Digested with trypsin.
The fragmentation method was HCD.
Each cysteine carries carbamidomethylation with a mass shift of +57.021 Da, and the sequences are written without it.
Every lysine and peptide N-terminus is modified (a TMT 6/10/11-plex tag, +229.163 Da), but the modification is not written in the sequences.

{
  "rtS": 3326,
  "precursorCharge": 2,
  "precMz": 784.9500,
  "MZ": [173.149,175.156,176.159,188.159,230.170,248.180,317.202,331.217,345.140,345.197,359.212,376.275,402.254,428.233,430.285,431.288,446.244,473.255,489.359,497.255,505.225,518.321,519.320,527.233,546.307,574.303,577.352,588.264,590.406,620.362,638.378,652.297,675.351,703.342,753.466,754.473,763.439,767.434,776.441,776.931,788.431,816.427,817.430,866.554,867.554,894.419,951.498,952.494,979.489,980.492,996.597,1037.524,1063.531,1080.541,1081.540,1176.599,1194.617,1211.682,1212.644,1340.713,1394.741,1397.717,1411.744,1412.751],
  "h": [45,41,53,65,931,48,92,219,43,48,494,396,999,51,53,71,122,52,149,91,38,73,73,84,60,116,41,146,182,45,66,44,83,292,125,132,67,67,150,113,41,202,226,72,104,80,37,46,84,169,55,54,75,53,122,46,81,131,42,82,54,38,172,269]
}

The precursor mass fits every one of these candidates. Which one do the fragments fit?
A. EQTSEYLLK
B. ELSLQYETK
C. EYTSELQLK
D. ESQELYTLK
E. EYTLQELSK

D

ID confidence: confident
Explained peaks: 230.170 cleaved tag, 331.217 a1, 345.140 int SQE, 359.212 b1, 376.275 y1, 428.233 b2-H2O, 446.244 b2, 489.359 y2, 546.307 a3, 574.303 b3, 590.406 y3, 675.351 a4, 703.342 b4, 753.466 y4, 776.441 p-NH3++, 788.431 a5, 816.427 b5, 866.554 y5, 951.498 a6, 979.489 b6, 1080.541 b7, 1176.599 b8-NH3